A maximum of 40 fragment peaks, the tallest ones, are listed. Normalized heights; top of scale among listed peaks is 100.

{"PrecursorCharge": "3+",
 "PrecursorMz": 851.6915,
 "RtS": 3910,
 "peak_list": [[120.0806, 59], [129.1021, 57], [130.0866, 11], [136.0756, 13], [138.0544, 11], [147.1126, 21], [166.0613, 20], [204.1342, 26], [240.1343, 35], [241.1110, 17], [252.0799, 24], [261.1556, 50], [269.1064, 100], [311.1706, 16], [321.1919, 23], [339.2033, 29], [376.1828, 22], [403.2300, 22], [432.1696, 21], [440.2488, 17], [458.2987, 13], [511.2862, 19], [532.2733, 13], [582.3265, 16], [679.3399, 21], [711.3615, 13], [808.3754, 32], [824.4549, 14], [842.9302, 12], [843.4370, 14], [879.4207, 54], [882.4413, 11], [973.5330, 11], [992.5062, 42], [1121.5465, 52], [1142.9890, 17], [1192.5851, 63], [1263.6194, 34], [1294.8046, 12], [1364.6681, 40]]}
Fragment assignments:
147.1126 → y_1
261.1556 → y_2
376.1828 → y_3
1142.9890 → y_18^2+
269.1064 → b_2
432.1696 → b_3
129.1021 → y_1-H2O
130.0866 → y_1-NH3
241.1110 → a_2
120.0806 → immonium F
136.0756 → immonium Y
ID: MHYEDNPTDHDHMFFFLN[+0.9840]NK
ID confidence: fairly high, 85%
PTMs: deamidation on N18
Calculated monoisotopic mass: 2552.0525 Da
Error: +0.1 ppm
Explained intensity: 35%
Cleavages seen: 5 of 19
Measured neutral mass: 2552.053 Da
Order not shown by the fragments: M1-H2, E4-L17

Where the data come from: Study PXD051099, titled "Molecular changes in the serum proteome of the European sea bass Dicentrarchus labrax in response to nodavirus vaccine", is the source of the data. Species of origin: Dicentrarchus labrax. Conditions of this sample: material: blood serum. Proteins were proteolysed with trypsin. Source instrument: Orbitrap Exploris 480.